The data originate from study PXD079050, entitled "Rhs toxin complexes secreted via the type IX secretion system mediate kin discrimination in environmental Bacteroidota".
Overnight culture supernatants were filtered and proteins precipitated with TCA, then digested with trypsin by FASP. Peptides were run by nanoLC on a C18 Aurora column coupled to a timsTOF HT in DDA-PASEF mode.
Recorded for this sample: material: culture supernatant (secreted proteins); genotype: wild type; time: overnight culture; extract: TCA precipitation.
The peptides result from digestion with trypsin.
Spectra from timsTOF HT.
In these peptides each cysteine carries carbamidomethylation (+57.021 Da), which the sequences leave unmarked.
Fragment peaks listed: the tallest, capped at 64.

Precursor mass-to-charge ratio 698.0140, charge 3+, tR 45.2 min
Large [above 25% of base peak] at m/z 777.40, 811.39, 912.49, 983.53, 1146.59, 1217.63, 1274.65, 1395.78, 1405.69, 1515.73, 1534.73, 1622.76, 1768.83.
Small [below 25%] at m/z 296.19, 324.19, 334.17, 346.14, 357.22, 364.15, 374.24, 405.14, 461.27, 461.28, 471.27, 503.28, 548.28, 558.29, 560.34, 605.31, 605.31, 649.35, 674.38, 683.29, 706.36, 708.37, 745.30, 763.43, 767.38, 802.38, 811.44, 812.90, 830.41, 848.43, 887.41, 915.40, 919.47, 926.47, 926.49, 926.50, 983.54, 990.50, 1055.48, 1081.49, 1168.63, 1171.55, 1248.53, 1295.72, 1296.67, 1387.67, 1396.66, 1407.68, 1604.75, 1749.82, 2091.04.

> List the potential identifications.
(pyro)-QLVFSEMGAYATHNVSNIK (prob. 99%)

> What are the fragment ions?
a3 = 296.19; b3 = 324.19; int. FSE-H2O = 346.14; y3-NH3 = 357.22; int. FSE = 364.15; y3 = 374.24; int. SEMG = 405.14; y4 = 461.27; b5 = 558.29; y5 = 560.34; y6 = 674.38; y15-H2O++ = 802.38; y15++ = 811.39; y7 = 811.44; y8 = 912.49; y9 = 983.53; y10 = 1146.59; y11 = 1217.63; y12 = 1274.65; y13-H2O = 1387.67; y13 = 1405.69; y14 = 1534.73; y15-NH3 = 1604.75; y16 = 1768.83

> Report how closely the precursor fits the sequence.
Calculated m/z 698.0105 implies an error of +5.1 ppm.

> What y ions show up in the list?
y3, y4, y5, y6, y7, y8, y9, y10, y11, y12, y13, y14, y15 and y16.